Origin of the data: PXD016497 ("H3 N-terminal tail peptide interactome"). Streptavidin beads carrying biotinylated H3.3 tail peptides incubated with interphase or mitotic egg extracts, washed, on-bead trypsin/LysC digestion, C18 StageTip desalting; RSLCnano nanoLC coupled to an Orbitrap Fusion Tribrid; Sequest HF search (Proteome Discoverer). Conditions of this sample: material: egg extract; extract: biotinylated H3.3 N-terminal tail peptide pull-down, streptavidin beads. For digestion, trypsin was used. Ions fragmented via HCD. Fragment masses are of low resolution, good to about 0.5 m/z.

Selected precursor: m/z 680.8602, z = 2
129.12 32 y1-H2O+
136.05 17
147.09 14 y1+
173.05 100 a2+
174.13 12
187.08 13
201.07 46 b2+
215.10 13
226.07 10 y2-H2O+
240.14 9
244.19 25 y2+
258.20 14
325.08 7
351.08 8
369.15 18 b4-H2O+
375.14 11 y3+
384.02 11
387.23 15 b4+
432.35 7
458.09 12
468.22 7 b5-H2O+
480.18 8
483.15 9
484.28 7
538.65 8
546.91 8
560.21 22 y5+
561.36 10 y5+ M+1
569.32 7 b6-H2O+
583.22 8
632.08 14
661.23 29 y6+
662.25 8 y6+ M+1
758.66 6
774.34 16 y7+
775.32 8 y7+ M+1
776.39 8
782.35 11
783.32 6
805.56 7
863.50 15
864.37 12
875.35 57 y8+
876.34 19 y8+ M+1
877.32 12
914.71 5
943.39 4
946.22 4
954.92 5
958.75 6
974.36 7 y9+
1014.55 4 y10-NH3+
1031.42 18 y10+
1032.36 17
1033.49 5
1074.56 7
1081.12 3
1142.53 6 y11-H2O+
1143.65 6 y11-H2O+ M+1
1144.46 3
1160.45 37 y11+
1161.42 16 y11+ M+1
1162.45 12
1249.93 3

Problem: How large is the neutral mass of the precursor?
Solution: It comes to 1359.706 Da, via (m/z − 1.00728) × 2.

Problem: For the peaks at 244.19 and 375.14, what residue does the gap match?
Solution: For a gap of 130.95, the match is methionine (M), with residue mass 131.04.

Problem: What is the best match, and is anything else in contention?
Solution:
#1 TVEGVTLTGQMPK (very high, 99%)

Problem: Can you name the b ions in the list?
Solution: b2 and b4.